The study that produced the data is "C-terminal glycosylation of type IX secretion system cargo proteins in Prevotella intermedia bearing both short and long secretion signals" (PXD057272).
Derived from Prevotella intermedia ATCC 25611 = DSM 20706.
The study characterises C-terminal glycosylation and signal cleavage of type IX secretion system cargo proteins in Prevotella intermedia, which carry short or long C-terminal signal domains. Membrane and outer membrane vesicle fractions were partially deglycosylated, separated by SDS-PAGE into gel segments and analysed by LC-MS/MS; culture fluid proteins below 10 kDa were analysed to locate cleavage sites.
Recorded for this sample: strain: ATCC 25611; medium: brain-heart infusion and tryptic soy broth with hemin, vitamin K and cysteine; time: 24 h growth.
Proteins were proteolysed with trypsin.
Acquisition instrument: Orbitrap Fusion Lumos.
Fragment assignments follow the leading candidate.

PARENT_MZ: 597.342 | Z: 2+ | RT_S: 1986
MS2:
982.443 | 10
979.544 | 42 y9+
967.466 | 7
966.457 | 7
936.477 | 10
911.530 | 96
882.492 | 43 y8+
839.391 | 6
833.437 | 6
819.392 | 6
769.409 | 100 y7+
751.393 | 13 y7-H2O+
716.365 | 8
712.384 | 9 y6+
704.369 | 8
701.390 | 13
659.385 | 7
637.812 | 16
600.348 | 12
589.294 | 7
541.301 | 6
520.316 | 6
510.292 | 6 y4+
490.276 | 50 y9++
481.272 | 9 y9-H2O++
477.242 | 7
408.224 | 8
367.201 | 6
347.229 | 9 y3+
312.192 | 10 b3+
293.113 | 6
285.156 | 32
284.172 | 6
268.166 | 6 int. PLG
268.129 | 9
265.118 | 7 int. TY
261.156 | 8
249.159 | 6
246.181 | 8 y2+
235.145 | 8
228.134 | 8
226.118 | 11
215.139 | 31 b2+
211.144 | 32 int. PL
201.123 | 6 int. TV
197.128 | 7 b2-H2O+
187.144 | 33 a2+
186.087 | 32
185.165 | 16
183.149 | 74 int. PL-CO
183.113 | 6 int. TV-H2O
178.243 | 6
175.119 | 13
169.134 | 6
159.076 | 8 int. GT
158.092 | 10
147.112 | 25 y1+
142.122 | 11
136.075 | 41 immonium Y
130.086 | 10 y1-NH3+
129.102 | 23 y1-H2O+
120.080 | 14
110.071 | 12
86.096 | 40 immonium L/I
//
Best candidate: ITPLGTTYTVK - 0.99
Mods: none | Matched intensity: 58% | Cleavages seen: 8 of 10